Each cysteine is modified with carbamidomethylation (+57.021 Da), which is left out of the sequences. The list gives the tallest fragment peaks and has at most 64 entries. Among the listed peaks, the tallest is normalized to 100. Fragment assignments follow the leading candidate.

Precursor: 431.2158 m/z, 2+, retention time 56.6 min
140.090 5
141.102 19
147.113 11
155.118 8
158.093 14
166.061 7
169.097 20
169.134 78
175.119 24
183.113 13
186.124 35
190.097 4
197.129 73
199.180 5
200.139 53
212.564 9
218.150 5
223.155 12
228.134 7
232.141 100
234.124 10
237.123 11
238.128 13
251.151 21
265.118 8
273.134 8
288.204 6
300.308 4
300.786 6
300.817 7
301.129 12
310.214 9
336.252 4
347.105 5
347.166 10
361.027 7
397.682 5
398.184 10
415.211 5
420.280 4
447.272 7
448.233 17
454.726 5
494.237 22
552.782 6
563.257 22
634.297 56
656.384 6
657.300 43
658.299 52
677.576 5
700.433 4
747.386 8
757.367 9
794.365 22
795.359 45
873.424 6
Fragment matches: y1 175.119, y2 288.204, y3 448.233, y4 563.257, y5 634.297, y6 747.386, b2 228.134, y1-NH3 158.093, a2 200.139, int(ADC) 347.105
Candidate peptides:
1) NLADCLR (confidence 99%)
Mods: only the fixed ones
Monoisotopic mass: 860.4174 Da
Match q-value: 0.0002
Protein match: Proteasome subunit beta type-2 (Psmb2, P40307)
Protein positions: 87-93
Species: Rattus norvegicus
Order taken from the database: none

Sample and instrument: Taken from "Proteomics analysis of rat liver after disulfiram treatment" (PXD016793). The biological source of the sample is Rattus norvegicus. Experimental condition: strain: Sprague-Dawley; material: liver; treatment: disulfiram; dose: 100 mg/kg body weight; medium: standard diet; time: 12 weeks. The proteins had been digested by trypsin. The instrument was Q Exactive, and the fragmentation method was HCD.